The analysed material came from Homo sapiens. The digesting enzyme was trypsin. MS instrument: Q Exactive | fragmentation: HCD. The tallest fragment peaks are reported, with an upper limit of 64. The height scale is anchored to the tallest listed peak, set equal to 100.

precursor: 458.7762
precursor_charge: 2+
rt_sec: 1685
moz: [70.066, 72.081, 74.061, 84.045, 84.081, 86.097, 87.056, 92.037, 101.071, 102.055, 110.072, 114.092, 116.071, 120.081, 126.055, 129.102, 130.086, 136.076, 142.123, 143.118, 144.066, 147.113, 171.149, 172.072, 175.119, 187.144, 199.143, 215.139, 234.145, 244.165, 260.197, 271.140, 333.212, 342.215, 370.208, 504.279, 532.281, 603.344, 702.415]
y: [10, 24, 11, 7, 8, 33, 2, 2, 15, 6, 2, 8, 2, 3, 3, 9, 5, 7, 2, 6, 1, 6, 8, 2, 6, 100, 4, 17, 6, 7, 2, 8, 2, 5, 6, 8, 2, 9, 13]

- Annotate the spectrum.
  y1 +K 147.113 | y2 +S 234.145 | y3 +V 333.212 | y5 +GN 504.279 | y6 +V 603.344 | y7 +V 702.415 | b2 +TI 215.139 | y1-H2O 129.102 | y1-NH3 130.086 | a1 74.061 | a2 187.144 | internal VV-CO 171.149 | internal GN 172.072 | internal VV 199.143 | internal VGN 271.140 | internal VVGN 370.208 | V immonium 72.081 | K-NH3 immonium 84.081 | L/I immonium 86.097 | N immonium 87.056

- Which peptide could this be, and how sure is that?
    TIVVGNVSK: 99%